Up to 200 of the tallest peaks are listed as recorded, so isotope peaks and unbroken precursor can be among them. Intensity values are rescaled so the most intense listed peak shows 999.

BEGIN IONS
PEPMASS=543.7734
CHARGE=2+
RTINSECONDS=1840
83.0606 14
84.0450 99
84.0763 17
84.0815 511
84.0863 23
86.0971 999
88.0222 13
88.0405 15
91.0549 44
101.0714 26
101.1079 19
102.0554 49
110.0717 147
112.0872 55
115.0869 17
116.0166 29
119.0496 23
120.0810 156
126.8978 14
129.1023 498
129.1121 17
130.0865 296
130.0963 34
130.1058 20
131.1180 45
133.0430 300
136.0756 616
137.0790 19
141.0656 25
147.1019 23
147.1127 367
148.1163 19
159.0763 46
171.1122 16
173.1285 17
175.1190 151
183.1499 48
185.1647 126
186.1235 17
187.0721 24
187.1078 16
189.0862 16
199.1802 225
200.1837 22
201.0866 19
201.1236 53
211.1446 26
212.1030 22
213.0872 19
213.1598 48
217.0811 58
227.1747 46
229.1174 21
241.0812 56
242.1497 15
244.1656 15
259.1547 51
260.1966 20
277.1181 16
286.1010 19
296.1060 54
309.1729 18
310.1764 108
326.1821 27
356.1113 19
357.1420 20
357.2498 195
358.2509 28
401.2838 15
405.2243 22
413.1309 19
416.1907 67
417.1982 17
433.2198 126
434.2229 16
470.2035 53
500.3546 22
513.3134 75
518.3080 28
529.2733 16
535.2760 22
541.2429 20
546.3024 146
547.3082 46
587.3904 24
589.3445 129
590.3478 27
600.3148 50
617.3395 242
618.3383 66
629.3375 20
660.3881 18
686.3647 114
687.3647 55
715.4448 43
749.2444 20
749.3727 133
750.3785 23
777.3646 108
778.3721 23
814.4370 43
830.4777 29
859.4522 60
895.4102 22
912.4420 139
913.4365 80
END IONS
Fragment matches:
| m/z | ion |
|---|---|
| 147.11 | y1 |
| 310.18 | y2 |
| 470.20 | y3 |
| 541.24 | y4 |
| 433.22 | b3 |
| 546.30 | b4 |
| 617.34 | b5 |
| 309.17 | b5^2 |
| 777.36 | b6 |
| 129.10 | y1-H2O |
| 130.09 | y1-NH3 |
| 416.19 | b3-NH3 |
| 529.27 | b4-NH3 |
| 600.31 | b5-NH3 |
| 129.11 | a1 |
| 405.22 | a3 |
| 518.31 | a4 |
| 589.34 | a5 |
| 749.37 | a6 |
| 277.12 | internal-FE |
| 84.05 | E-H2O immonium |
| 84.08 | K-NH3 immonium |
| 86.10 | L/I immonium |
| 101.11 | K immonium |
| 102.06 | E immonium |
| 112.09 | R-NH3 immonium |
| 120.08 | F immonium |
| 133.04 | C(cam) immonium |
| 136.08 | Y immonium |
| 137.08 | Y immonium iso1 |
| 148.12 | y1 iso1 |
| 417.20 | b3-NH3 iso1 |
| 434.22 | b3 iso1 |
| 547.31 | b4 iso1 |
| 590.35 | a5 iso1 |
| 618.34 | b5 iso1 |
| 750.38 | a6 iso1 |
| 778.37 | b6 iso1 |
Possible identities:
- RFEIAC[Carbamidomethyl]YK, probability 0.98
PTMs: carbamidomethylation on C6
Calculated mass: 1085.5328 Da
Cleavages seen: 5 of 7
From protein: Ribosome maturation protein SBDS (SBDS, Q9Y3A5)
Position in protein: 26-33
Species: Homo sapiens
Neutral mass: 1085.532 Da
Stretches of unproven order: R1-E3

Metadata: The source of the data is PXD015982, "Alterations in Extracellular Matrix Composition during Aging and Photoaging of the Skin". Sample source (organism): Homo sapiens. Sample details: material: skin, inner arm (sun-protected); extract: cellular fraction (NaCl/CHAPS). The digest was prepared with trypsin. The instrument was LTQ Orbitrap Velos.